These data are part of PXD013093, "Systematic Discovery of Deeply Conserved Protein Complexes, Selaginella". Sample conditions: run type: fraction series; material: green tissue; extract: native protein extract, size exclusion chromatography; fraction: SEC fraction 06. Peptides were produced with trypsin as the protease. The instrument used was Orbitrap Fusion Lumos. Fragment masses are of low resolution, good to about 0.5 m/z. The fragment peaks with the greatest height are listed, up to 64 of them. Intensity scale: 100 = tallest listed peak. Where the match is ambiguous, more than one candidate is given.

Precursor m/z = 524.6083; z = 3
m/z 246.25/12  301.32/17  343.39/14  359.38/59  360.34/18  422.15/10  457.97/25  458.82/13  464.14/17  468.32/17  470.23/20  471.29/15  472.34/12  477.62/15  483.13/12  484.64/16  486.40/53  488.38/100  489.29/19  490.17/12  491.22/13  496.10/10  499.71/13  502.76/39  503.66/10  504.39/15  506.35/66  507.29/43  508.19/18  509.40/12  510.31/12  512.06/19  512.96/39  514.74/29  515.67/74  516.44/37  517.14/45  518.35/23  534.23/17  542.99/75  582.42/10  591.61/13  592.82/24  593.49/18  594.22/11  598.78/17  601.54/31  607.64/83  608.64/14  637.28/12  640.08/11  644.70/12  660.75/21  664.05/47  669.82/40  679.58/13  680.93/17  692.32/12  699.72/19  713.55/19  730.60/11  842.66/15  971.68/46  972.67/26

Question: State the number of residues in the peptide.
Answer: Its length is 13 residues.

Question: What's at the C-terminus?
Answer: It is arginine (R).

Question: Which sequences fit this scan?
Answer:
1) SFVHELEELELAR (99%)

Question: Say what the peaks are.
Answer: 246.25 [y2+] | 359.38 [y3+] | 360.34 [y3+ 13C] | 486.40 [b8++] | 488.38 [y4+] | 489.29 [y4+ 13C] | 542.99 [b9++] | 582.42 [b5-H2O+] | 601.54 [y5+] | 607.64 [b10++] | 664.05 [b11++] | 669.82 [y11++] | 699.72 [b12++] | 713.55 [b6+ or y6-NH3+] | 730.60 [y6+] | 971.68 [b8+]

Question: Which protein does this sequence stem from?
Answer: GYF domain-containing protein (SELMODRAFT_442631, D8RUJ0), residues 496 to 508 (other genes whose proteins hold it: 1).

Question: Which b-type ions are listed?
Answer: b8, b9, b10, b11 and b12.

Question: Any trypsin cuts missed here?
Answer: No site was missed.

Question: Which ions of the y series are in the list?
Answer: y2, y3, y4, y5, y6 and y11.